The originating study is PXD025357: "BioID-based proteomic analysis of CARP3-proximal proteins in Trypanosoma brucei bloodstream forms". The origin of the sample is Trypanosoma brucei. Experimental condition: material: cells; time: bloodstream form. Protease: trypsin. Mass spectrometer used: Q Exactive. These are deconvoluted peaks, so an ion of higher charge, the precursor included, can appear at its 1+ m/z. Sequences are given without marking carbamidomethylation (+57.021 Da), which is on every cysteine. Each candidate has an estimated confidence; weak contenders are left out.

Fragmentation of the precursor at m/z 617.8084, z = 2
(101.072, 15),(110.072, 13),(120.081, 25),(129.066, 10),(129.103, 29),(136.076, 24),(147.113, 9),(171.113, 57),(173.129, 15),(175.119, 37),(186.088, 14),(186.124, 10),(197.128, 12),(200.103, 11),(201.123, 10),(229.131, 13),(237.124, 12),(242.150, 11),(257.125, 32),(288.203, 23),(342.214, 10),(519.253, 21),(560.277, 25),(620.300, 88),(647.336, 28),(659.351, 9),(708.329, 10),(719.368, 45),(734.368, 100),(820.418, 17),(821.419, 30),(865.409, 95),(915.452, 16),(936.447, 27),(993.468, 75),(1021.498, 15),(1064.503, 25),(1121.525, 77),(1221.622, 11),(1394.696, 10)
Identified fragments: 175.119 = y1, 288.203 = y2, 647.336 = y5, 734.368 = y6, 865.409 = y7, 936.447 = y8, 993.468 = y9, 1064.503 = y10, 1121.525 = y11, 171.113 = b2, 242.150 = b3, 101.072 = internal GA-CO, 129.066 = internal GA, 186.088 = internal GAG, 200.103 = internal AGA, 257.125 = internal GAGA
Peptide matches:
#1 IGAGAMSTEEIR, probability 99%
Elemental formula: C50H87N15O19S
Monoisotopic mass: 1233.6023 Da
Mass error: -0.1 ppm
Matched intensity: 57%
Backbone bonds with an ion: 9 of 11
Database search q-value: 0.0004
Protein: glycine--tRNA ligase (Tb11.01.1400, Q383W5)
Protein positions: 137-148
Observed mass: 1233.602 Da
Residues whose order the peaks leave open: T8-E10